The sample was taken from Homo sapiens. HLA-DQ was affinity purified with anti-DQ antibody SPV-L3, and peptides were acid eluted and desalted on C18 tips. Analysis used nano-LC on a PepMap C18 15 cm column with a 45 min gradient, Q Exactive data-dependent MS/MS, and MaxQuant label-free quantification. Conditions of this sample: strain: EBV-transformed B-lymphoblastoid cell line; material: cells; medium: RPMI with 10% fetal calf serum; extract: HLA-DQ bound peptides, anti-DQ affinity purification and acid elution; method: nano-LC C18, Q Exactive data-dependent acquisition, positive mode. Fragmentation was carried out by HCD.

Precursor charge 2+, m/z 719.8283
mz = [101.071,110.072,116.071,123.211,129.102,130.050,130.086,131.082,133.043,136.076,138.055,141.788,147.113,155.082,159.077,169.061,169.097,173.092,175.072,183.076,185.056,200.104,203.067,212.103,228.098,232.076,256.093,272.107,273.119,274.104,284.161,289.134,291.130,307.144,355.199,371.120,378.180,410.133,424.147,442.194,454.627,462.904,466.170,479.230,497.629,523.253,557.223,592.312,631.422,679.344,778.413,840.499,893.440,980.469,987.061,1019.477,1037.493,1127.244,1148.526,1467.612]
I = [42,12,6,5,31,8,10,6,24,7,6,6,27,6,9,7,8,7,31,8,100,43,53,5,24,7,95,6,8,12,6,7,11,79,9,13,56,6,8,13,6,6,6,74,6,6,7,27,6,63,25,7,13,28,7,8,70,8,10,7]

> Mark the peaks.
| m/z | ion |
|---|---|
| 147.113 | y1 |
| 307.144 | y2 |
| 378.180 | y3 |
| 479.230 | y4 |
| 592.312 | y5 |
| 679.344 | y6 |
| 778.413 | y7 |
| 893.440 | y8 |
| 980.469 | y9 |
| 1037.493 | y10 |
| 203.067 | b2 |
| 274.104 | b3 |
| 129.102 | y1-H2O |
| 130.086 | y1-NH3 |
| 289.134 | y2-H2O |
| 1019.477 | y10-H2O |
| 1148.526 | y11-NH3 |
| 185.056 | b2-H2O |
| 256.093 | b3-H2O |
| 175.072 | a2 |
| 131.082 | SA-CO internal |
| 155.082 | TA-H2O internal |
| 159.077 | SA internal |
| 173.092 | TA internal |
| 200.104 | AQ internal |
| 232.076 | AC(+57.02) internal |
| 273.119 | QGS internal |
| 101.071 | Imm-Q |
| 133.043 | Imm-C(cam) |

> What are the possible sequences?
1. DSAQGSDVSLTAC(+57.02)K (prob. 99%)

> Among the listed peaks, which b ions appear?
b2 and b3.